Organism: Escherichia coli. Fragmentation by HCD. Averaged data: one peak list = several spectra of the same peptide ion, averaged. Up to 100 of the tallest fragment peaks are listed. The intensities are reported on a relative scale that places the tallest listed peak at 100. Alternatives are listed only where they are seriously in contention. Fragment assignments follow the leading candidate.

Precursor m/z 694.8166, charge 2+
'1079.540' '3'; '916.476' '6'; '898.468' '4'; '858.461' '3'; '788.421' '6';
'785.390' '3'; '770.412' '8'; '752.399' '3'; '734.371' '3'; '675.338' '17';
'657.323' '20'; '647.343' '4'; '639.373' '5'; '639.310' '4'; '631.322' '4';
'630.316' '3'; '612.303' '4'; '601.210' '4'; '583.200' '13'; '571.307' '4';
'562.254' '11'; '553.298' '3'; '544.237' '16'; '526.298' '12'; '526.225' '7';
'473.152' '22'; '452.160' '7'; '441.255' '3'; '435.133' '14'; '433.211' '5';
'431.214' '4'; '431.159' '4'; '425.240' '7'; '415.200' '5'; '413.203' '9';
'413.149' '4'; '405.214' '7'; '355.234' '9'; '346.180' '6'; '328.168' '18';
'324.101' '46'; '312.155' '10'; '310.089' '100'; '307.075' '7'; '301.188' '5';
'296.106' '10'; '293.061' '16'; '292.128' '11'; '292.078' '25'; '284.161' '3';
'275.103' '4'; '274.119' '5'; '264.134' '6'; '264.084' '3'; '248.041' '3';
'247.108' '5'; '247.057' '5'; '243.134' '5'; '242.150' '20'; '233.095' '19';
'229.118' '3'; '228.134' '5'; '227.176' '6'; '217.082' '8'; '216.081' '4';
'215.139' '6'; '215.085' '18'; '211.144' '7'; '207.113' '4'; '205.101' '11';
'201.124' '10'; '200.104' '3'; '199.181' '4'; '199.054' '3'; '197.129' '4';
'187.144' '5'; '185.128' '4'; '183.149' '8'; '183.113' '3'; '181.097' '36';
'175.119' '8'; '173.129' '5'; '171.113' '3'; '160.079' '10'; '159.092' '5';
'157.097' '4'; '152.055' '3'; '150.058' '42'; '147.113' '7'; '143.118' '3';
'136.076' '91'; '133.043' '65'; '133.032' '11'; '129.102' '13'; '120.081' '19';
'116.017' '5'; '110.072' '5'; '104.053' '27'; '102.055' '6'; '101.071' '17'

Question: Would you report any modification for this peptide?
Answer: Yep: carbamidomethylation on C10.

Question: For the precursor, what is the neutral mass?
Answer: Using (m/z − 1.00728) × 2, the mass is 1387.619 Da.

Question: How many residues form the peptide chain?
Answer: 11 amino acid residues.

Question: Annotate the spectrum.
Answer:
* 101.071 = imm. Q
* 102.055 = imm. E
* 104.053 = imm. M
* 133.043 = imm. C(cam)
* 136.076 = imm. Y
* 150.058 = y1
* 173.129 = internal IS-CO
* 183.113 = internal IS-H2O
* 187.144 = internal TI-CO
* 197.129 = internal TI-H2O
* 199.181 = internal LL-CO
* 201.124 = internal IS
* 205.101 = a2
* 215.085 = b2-H2O
* 215.139 = internal TI
* 217.082 = internal SE
* 227.176 = internal LL
* 233.095 = b2
* 242.150 = internal LQ
* 243.134 = internal EL
* 264.134 = internal QY-CO
* 292.078 = y2-H2O
* 292.128 = internal QY
* 296.106 = internal YC(cam)-CO
* 310.089 = y2
* 324.101 = internal YC(cam)
* 328.168 = b3-H2O
* 346.180 = b3
* 355.234 = internal LLQ
* 405.214 = a4
* 415.200 = b4-H2O
* 431.214 = internal TISE
* 433.211 = b4
* 452.160 = internal QYC(cam)
* 473.152 = y3
* 562.254 = b5
* 583.200 = y4-H2O
* 601.210 = y4
* 647.343 = a6
* 657.323 = b6-H2O
* 675.338 = b6
* 770.412 = b7-H2O
* 788.421 = b7
* 898.468 = b8-H2O
* 916.476 = b8
* 1079.540 = b9

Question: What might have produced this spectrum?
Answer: MTISELLQYC(cam)M (prob. 99%)